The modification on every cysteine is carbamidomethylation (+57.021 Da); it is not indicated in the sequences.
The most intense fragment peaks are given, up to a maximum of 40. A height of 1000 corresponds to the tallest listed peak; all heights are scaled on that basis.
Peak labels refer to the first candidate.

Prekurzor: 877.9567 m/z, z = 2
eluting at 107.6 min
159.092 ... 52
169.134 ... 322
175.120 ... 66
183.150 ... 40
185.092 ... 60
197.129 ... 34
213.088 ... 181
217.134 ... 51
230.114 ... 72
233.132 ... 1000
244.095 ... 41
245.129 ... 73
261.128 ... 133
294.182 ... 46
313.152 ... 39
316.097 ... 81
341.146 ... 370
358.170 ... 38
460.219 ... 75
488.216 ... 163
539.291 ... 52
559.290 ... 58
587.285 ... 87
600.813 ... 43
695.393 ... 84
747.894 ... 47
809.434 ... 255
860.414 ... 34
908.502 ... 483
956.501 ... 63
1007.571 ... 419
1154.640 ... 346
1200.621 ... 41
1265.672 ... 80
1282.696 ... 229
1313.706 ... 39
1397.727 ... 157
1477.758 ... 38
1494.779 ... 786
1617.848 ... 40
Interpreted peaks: 233.132 a2 | 1494.779 y12 | 908.502 y7 | 1007.571 y8 | 341.146 PDQ internal | 1154.640 y9 | 809.434 y6 | 1282.696 y10 | 213.088 PD internal | 488.216 PDQF internal | 1397.727 y11 | 261.128 b2 | 587.285 PDQFV internal | 695.393 y5 | 1265.672 y10-NH3 | 245.129 PF internal | 185.092 PD-CO internal | 539.291 y4 | 217.134 PF-CO internal | 747.894 y12(2+) | 294.182 b3-CH4SO | 244.095 DQ internal | 1477.758 y12-NH3 | 197.129 b2-CH4SO
Ranked matches: {"M[Oxidation]LPDQFVVNRPFLY": "firm"}
Theoretical neutral mass: 1753.8862 Da
Error: +7.2 ppm
Explained intensity: 83%
Backbone bonds with an ion: 9 of 13
Cleavage: one end was not made by the enzyme

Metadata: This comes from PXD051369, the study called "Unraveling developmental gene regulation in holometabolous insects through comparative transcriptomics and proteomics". The sample derives from Bombyx mori. Experimental condition: material: whole animal; time: pupa, day 3 post-pupation; stage: pupa. Cleavage enzyme: trypsin. The spectra come from Orbitrap Exploris 480, and fragmentation was by HCD.